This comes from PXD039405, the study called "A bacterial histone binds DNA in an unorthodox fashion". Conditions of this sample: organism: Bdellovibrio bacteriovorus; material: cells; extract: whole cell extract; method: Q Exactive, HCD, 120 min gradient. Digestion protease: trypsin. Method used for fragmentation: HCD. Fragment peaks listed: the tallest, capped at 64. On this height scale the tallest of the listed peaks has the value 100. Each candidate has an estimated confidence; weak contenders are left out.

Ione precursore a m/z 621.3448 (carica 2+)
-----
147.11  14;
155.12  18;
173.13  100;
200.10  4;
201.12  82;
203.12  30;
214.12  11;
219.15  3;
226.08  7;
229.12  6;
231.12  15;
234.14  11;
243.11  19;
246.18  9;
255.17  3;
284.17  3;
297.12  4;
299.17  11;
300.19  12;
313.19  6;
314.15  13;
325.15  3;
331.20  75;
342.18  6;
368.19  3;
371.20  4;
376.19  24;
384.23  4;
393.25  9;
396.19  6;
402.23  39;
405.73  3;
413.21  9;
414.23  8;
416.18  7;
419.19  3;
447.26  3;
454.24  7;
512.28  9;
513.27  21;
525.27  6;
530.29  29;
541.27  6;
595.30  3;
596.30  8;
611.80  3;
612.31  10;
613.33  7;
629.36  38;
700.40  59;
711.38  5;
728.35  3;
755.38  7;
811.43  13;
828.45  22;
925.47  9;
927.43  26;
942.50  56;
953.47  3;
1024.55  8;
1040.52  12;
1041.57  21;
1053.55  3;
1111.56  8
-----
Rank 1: SLVNQAVQAPSK
Confidence: confident
Modifications: none; Formula: C53H92N16O18; Calculated mass: 1240.6776 Da; Explained intensity: 74%; Bonds covered: 10 of 11; Protein match: Penicillin-binding protein activator (B9G79_00370, A0A1Z3N3S5); Species: Bdellovibrio bacteriovorus; Order not shown by the fragments: S1-L2
Peak annotations:
y1: 147.11
a2: 173.13
int QA: 200.10
b2: 201.12
int VN: 214.12
y2: 234.14
int NQ: 243.11
int QAV: 299.17
b3: 300.19
y3-H2O: 313.19
int NQA: 314.15
y3: 331.20
int VNQ: 342.18
y4-H2O: 384.23
y4: 402.23
y8-H2O 2+: 405.73
int VNQA: 413.21
b4: 414.23
y5-H2O: 512.28
y5-NH3: 513.27
b5-NH3: 525.27
y5: 530.29
b6-NH3: 596.30
b6: 613.33
y6: 629.36
y7: 700.40
y8-NH3: 811.43
y8: 828.45
y9-NH3: 925.47
y9: 942.50
y10-NH3: 1024.55
y10: 1041.57